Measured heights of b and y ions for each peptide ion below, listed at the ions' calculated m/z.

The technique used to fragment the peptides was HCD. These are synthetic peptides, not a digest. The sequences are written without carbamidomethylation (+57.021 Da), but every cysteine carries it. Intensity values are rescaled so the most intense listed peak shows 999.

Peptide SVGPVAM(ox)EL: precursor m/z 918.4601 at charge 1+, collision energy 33
132.102 20 y1
187.108 100 b2
244.129 230 b3
261.145 310 y2
341.182 270 b4
408.180 999 y3
440.250 370 b5
479.217 699 y4
511.287 260 b6
578.285 40 y5
658.323 120 b7
675.338 809 y6
732.360 869 y7
787.365 100 b8
831.428 40 y8

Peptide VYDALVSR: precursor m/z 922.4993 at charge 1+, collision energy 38
175.119 400 y1
262.151 170 y2
263.139 210 b2
361.219 100 y3
378.166 989 b3
449.203 519 b4
474.303 50 y4
545.341 999 y5
562.287 120 b5
660.367 60 y6
823.431 20 y7

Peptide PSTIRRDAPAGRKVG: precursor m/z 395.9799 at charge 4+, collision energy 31
175.108 28 y2
276.156 153 b7^3
299.835 28 b8^3
342.711 97 y7^2
378.230 42 y8^2
413.730 111 b7^2
426.906 14 b12^3
449.249 42 b8^2
466.276 69 y13^3
469.604 222 b13^3
495.287 999 y14^3
516.325 55 y5
587.362 55 y6
639.855 42 b12^2
684.415 83 y7
755.452 83 y8